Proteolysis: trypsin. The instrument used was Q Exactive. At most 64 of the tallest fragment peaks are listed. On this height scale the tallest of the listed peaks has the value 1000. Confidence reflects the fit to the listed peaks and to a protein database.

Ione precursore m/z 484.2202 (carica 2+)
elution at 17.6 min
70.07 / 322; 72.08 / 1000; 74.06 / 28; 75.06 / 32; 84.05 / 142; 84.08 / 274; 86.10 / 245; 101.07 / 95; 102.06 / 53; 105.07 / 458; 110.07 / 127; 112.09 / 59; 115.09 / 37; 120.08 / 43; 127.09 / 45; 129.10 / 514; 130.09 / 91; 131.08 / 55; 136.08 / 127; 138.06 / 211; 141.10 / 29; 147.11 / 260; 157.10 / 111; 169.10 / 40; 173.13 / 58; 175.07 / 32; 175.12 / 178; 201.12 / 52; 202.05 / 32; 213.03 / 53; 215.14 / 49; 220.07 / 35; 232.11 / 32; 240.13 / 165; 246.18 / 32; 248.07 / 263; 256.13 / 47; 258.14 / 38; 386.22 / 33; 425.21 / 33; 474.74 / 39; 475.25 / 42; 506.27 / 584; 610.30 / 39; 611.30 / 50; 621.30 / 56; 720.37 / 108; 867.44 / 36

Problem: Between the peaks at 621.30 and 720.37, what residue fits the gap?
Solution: A residue mass of 99.07, that of valine (V), matches the observed gap of 99.07.

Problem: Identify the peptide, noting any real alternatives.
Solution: SC[Carbamidomethyl]VDPAYR
Conf.: 99%
Alternatives: none

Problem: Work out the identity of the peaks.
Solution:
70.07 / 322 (imm. P); 72.08 / 1000 (imm. V); 74.06 / 28 (unknown); 75.06 / 32 (unknown); 84.05 / 142 (unknown); 84.08 / 274 (unknown); 86.10 / 245 (unknown); 101.07 / 95 (unknown); 102.06 / 53 (unknown); 105.07 / 458 (unknown); 110.07 / 127 (unknown); 112.09 / 59 (imm. R-NH3); 115.09 / 37 (unknown); 120.08 / 43 (unknown); 127.09 / 45 (unknown); 129.10 / 514 (unknown); 130.09 / 91 (unknown); 131.08 / 55 (unknown); 136.08 / 127 (imm. Y); 138.06 / 211 (unknown); 141.10 / 29 (internal PA-CO); 147.11 / 260 (unknown); 157.10 / 111 (unknown); 169.10 / 40 (internal PA); 173.13 / 58 (unknown); 175.07 / 32 (unknown); 175.12 / 178 (y1); 201.12 / 52 (unknown); 202.05 / 32 (unknown); 213.03 / 53 (unknown); 215.14 / 49 (unknown); 220.07 / 35 (a2); 232.11 / 32 (unknown); 240.13 / 165 (unknown); 246.18 / 32 (unknown); 248.07 / 263 (b2); 256.13 / 47 (unknown); 258.14 / 38 (unknown); 386.22 / 33 (unknown); 425.21 / 33 (unknown); 474.74 / 39 (unknown); 475.25 / 42 (unknown); 506.27 / 584 (y4); 610.30 / 39 (unknown); 611.30 / 50 (unknown); 621.30 / 56 (y5); 720.37 / 108 (y6); 867.44 / 36 (unknown)